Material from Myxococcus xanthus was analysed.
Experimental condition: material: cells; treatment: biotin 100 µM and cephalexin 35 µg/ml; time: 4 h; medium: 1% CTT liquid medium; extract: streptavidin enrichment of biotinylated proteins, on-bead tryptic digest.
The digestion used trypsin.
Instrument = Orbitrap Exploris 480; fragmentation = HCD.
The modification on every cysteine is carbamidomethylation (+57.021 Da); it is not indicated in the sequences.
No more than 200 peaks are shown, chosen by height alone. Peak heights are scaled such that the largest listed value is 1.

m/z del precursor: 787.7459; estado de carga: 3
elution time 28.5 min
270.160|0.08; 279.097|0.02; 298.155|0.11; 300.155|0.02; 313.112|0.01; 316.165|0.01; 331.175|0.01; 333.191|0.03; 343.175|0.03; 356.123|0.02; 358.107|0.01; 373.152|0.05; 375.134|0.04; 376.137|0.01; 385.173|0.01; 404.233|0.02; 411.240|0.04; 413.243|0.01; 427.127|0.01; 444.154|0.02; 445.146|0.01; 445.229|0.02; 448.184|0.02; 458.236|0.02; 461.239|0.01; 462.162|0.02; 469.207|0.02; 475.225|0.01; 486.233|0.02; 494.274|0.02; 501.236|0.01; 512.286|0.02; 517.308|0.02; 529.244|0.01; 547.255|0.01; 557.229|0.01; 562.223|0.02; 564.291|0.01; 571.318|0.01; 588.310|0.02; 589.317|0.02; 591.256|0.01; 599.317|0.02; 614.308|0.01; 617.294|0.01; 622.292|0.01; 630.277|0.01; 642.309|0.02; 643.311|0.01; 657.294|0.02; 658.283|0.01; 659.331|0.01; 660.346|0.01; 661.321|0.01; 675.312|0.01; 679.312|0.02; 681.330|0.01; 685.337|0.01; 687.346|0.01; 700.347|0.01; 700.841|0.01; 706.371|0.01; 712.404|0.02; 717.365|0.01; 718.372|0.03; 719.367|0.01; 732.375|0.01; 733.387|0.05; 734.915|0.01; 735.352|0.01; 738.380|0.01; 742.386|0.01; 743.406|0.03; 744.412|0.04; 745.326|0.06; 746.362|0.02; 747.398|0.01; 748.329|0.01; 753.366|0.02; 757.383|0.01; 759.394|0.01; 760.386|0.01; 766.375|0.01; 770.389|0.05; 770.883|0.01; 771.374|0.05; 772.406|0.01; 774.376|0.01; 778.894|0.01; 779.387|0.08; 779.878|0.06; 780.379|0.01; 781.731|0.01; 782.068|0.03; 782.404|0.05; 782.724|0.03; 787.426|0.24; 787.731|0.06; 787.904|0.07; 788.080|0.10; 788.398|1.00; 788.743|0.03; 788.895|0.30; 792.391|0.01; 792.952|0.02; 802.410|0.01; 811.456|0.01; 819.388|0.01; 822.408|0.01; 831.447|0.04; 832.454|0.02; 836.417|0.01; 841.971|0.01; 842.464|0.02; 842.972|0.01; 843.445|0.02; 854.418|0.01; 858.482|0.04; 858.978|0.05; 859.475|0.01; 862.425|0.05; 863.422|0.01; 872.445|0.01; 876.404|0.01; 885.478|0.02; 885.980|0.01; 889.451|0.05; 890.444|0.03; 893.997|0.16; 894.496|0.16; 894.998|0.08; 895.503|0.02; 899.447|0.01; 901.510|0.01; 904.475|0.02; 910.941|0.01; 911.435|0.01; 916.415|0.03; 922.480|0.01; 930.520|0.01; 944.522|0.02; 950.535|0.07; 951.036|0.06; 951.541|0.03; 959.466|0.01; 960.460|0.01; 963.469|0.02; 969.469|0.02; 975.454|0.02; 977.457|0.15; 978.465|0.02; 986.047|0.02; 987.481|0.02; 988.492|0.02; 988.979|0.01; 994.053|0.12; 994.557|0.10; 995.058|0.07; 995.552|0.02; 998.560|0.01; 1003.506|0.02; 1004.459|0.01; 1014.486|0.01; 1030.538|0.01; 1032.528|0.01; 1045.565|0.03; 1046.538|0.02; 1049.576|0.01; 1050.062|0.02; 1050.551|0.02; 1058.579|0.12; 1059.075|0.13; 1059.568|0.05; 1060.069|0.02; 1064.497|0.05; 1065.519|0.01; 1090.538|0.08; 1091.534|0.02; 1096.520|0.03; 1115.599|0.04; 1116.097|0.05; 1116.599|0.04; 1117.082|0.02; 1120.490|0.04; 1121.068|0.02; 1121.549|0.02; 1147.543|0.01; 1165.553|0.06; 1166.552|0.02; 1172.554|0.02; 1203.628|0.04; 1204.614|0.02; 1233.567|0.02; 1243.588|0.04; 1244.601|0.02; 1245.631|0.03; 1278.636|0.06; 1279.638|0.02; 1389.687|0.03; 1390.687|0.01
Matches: {"MNESIAMVRANVTLLEKENAK": 0.90}
PTMs: none
Formula: C99H173N29O33S2
Calculated mass: 2360.2192 Da
Intensity explained: 28%
Cleavages seen: 12 of 20
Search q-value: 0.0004
Neutral mass: 2360.216 Da
Identified fragments:
m/z 358.107: b3-17
m/z 375.134: b3
m/z 376.137: b3 isotope
m/z 444.154: b4-18
m/z 445.146: b4-17
m/z 461.239: y4
m/z 462.162: b4
m/z 557.229: b5-18
m/z 571.318: y5-18
m/z 700.347: b13-18^2
m/z 718.372: y6
m/z 734.915: y13-17^2
m/z 757.383: b14-17^2
m/z 781.731: precursor-18^3
m/z 782.068: precursor-17^3
m/z 782.404: precursor-17^3 isotope
m/z 792.952: y14^2
m/z 831.447: y7
m/z 832.454: y7 isotope
m/z 858.482: y15^2
m/z 858.978: y15^2 isotope
m/z 859.475: y15^2 2nd isotope
m/z 876.404: b8
m/z 885.478: y16-17^2
m/z 885.980: y16-17^2 isotope
m/z 893.997: y16^2
m/z 894.496: y16^2 isotope
m/z 894.998: y16^2 2nd isotope
m/z 895.503: y16^2 3rd isotope
m/z 944.522: y8
m/z 950.535: y17^2
m/z 951.036: y17^2 isotope
m/z 951.541: y17^2 2nd isotope
m/z 994.053: y18^2
m/z 994.557: y18^2 isotope
m/z 995.058: y18^2 2nd isotope
m/z 995.552: y18^2 3rd isotope
m/z 1014.486: b9-18
m/z 1049.576: y19-18^2
m/z 1050.062: y19-17^2
m/z 1058.579: y19^2
m/z 1059.075: y19^2 isotope
m/z 1059.568: y19^2 2nd isotope
m/z 1060.069: y19^2 3rd isotope
m/z 1115.599: y20^2
m/z 1116.097: y20^2 isotope
m/z 1116.599: y20^2 2nd isotope